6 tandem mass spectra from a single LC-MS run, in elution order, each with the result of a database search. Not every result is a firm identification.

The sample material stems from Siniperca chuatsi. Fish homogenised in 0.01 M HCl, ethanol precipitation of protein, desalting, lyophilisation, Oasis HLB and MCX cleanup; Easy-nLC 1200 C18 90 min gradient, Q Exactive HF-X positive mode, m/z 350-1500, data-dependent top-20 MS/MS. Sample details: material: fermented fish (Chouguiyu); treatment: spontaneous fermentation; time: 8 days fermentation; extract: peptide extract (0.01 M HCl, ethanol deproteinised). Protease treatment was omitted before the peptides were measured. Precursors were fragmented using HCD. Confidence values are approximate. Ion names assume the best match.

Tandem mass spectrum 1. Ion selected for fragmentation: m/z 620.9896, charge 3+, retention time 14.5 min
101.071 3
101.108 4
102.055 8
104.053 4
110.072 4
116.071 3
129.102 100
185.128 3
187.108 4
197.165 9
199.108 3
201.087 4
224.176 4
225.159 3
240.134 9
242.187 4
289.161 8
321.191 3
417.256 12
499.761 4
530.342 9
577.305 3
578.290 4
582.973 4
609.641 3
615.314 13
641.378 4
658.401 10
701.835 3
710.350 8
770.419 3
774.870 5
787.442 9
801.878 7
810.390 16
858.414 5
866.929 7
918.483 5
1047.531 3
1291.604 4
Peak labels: y2 at 289.16; y3 at 417.26; y4 at 530.34; y5 at 658.40; y6 at 787.44; y7 at 918.48; y8 at 1047.53; y10 at 1291.60; y11++ at 710.35; y12++ at 774.87; y13++ at 810.39; y14++ at 866.93; y14+++ at 578.29; b2 at 242.19; y5-NH3 at 641.38; y5-NH3++ at 321.19; y6-NH3 at 770.42; y11-NH3++ at 701.84; y13-NH3++ at 801.88; y14-NH3++ at 858.41; b2-H2O at 224.18; b2-NH3 at 225.16; a1 at 101.11; p-NH3+++ at 615.31; int. LA at 185.13; int. AE at 201.09; imm Q at 101.07; imm E at 102.06; imm M at 104.05
Suggested sequence: KLAEKDEEMEQIKRN
P(correct): 0.99
Calculated monoisotopic mass: 1859.9411 Da
Precursor error: +3.1 ppm

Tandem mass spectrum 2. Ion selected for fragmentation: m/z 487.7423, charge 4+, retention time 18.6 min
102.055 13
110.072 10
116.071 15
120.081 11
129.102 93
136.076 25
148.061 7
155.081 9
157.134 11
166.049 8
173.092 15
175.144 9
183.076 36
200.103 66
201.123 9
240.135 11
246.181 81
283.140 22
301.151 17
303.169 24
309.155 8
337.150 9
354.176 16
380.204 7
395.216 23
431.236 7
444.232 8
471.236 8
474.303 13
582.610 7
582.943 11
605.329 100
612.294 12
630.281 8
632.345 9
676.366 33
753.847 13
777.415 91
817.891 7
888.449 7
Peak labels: y5 at 632.35; y12++ at 753.85; y13++ at 817.89; y15+++ at 612.29; a2 at 157.13; imm E at 102.06
Suggested sequence: LAEKDEEMEQIKRNSQ
P(correct): 0.90
Calculated monoisotopic mass: 1946.9368 Da
Precursor error: +1.7 ppm

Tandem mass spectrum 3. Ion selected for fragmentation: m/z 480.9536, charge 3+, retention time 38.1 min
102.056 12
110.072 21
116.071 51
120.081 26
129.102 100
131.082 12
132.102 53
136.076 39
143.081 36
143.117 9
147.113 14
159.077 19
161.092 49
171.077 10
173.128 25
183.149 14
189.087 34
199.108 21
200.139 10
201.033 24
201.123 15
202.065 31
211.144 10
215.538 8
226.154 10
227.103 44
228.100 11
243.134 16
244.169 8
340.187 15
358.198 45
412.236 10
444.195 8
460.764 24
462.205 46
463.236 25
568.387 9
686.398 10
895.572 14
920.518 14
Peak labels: y1 at 132.10; y3 at 358.20; b2 at 189.09; y2-H2O at 243.13; y3-H2O at 340.19; b2-H2O at 171.08; b3-H2O at 228.10; a2 at 161.09; imm E at 102.06
Suggested sequence: STGAAKAVGKVIPEL
P(correct): 0.60
Could also be: anything else (confidence 0.40)

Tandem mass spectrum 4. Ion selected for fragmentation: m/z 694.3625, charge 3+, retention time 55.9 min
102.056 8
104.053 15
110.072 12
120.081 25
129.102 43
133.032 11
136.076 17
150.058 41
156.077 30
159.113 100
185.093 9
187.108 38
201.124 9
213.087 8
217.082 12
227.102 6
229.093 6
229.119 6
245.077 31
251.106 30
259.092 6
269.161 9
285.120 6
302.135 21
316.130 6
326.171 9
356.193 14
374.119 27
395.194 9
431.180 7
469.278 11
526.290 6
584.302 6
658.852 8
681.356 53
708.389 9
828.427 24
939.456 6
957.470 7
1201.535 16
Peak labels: y1 at 150.06; y2 at 251.11; b2 at 229.12; b11++ at 658.85; b12++ at 708.39; a2 at 201.12; imm M at 104.05; imm Y at 136.08
Suggested sequence: IDIRKDLYANNVLSGGTTM
P(correct): 0.90
Calculated monoisotopic mass: 2080.0623 Da
Precursor error: +1.6 ppm

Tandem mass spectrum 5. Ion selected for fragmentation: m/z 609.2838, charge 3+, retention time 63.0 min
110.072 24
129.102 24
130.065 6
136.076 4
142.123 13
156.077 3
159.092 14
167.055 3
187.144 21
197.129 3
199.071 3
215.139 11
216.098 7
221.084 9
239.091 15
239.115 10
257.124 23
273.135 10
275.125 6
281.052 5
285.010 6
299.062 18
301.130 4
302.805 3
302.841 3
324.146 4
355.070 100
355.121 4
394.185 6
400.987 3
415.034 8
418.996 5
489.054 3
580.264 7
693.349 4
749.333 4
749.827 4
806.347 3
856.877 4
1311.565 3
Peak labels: y2 at 257.12; y3 at 394.19; y4 at 580.26; y5 at 693.35; y11++ at 749.33; y12++ at 806.35; y13++ at 856.88; b2 at 215.14; y2-H2O at 239.12; b2-H2O at 197.13; a2 at 187.14; imm H at 110.07; imm W at 159.09
Suggested sequence: ITNWDDMEKIWHHT
P(correct): 0.99
Calculated monoisotopic mass: 1824.8254 Da
Precursor error: +2.3 ppm

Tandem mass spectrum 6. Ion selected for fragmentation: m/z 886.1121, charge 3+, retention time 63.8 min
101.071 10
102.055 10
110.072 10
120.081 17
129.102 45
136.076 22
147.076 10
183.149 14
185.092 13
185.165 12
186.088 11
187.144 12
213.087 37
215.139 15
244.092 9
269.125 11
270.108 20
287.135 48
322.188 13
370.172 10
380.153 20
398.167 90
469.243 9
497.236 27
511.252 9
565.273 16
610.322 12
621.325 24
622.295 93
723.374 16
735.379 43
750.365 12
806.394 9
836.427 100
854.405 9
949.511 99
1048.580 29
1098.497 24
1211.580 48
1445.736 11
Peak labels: y2 at 322.19; y4 at 565.27; y5 at 622.30; y6 at 735.38; y7 at 836.43; y8 at 949.51; y9 at 1048.58; y13 at 1445.74; y13++ at 723.37; b8 at 806.39; b10 at 1098.50; b11 at 1211.58; b16++ at 854.41; b3-H2O at 244.09; a2 at 147.08; int. PD-CO at 185.09; int. GQ at 186.09; int. IT-CO at 187.14; int. PD at 213.09; int. IT at 215.14; int. PDG at 270.11; int. PDGQ at 398.17; int. PDGQV at 497.24; int. PDGQVI at 610.32; imm Q at 101.07; imm E at 102.06; imm F at 120.08; imm Y at 136.08
Suggested sequence: SSSSLEKSYELPDGQVITIGNERF
P(correct): 0.90
Calculated monoisotopic mass: 2655.3028 Da
Precursor error: +4.4 ppm